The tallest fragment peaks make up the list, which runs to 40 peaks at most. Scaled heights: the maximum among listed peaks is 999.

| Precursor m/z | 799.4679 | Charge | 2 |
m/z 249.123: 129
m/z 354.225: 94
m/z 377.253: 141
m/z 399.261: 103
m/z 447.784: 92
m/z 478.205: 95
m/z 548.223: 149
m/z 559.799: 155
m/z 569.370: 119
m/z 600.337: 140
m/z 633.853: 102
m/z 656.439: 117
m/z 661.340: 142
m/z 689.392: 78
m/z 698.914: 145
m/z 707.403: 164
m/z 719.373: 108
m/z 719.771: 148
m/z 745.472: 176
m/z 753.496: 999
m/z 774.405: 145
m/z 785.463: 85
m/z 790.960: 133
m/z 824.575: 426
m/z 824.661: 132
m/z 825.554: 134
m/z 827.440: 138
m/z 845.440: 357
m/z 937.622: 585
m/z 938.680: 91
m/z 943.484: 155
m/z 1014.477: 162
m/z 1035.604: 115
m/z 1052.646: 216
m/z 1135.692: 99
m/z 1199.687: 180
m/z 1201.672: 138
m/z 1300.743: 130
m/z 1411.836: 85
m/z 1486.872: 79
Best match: LALTM[+15.9949]DLAPLLLAAR - 0.99
PTMs: oxidation on M5 | Monoisotopic mass: 1596.9273 Da | Explained intensity: 52% | Bonds covered: 8 of 14 | Protein match: UPF0598 protein C8orf82 (C8orf82, Q6P1X6) | Residues: 200-214 | Neutral mass: 1596.921 Da | Order not fixed by the main ion series: L1-A2, L10-R15
Fragment annotation: 377.253 is y7 2+ | 399.261 is b4 | 600.337 is y11 2+ | 656.439 is y6 | 707.403 is y13 2+ | 753.496 is y7 | 774.405 is b7 | 790.960 is precursor-NH3 2+ | 827.440 is b8-H2O | 845.440 is b8 | 937.622 is y9 | 1035.604 is y10-NH3 | 1052.646 is y10 | 1199.687 is y11 | 1300.743 is y12

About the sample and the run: Sample source (organism): Homo sapiens. Experimental condition: material: esophageal biopsy. Digestion enzyme: trypsin. Which instrument? timsTOF Pro 2.